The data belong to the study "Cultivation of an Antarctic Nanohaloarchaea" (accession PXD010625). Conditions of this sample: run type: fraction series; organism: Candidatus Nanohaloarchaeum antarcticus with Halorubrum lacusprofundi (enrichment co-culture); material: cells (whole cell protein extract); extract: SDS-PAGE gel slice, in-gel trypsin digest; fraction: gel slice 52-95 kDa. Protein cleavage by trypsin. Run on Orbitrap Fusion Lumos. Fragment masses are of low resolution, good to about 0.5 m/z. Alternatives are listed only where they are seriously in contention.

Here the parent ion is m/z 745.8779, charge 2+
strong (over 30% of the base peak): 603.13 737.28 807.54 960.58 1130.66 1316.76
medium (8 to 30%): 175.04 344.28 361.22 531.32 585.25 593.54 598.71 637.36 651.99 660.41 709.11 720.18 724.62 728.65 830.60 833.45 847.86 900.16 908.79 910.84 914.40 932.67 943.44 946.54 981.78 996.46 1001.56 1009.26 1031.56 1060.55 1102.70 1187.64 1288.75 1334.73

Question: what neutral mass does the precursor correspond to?
Take the m/z, subtract 1.00728, multiply what remains by 2, and you get 1489.741 Da.

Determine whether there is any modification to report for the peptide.
None.

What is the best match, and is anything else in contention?
GNDQLRFEAVWR (prob. 99%)

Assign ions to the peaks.
361.22,y2
531.32,y4
660.41,y5
807.54,y6
603.13,y9(2+)
960.58,b8
1031.56,b9
1130.66,b10
1316.76,b11
344.28,y2-NH3
946.54,y7-NH3
1187.64,y9-NH3
943.44,b8-NH3
1288.75,a11
737.28,precursor-H2O(2+)

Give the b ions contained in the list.
b8, b9, b10 and b11.

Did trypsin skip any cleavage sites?
missed=1; after R6.

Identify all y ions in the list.
y2, y4, y5, y6 and y9.